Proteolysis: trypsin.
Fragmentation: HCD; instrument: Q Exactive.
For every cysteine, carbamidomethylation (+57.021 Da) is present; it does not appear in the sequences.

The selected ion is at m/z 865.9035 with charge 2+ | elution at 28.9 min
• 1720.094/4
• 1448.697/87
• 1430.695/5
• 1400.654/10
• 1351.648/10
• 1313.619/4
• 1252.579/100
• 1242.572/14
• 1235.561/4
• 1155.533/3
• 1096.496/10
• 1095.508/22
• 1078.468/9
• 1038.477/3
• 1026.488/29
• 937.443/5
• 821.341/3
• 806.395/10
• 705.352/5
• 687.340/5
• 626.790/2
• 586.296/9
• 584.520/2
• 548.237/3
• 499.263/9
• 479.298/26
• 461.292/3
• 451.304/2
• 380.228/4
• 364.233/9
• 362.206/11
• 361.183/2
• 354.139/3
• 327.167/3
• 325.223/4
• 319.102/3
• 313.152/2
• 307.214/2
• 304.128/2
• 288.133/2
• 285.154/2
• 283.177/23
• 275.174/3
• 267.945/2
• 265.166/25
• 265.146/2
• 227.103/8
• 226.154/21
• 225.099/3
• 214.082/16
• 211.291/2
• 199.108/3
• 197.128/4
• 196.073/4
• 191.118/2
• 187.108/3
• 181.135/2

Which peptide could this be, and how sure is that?
GSSVSAFGTSYTSHSGAK [0.99]

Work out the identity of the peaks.
ion	m/z
b(3)-H2O	214.08
y(3)	275.17
b(4)-H2O	313.15
y(4)	362.21
y(5)	499.26
y(6)	586.30
y(7)	687.34
y(9)	937.44
y(10)	1038.48
y(11)-NH3	1078.47
y(11)	1095.51
y(12)	1242.57
y(13)	1313.62
y(14)	1400.65
Likely co-fragmented peptide: GPKPVPEGYTSGSIADR/2 at m/z 865.94, with b(3) 283.18, y(3) 361.18, b(4) 380.23, b(5) 479.30, y(7) 705.35, y(10) 1026.49, y(11) 1155.53, y(12) 1252.58, y(13) 1351.65, y(14) 1448.70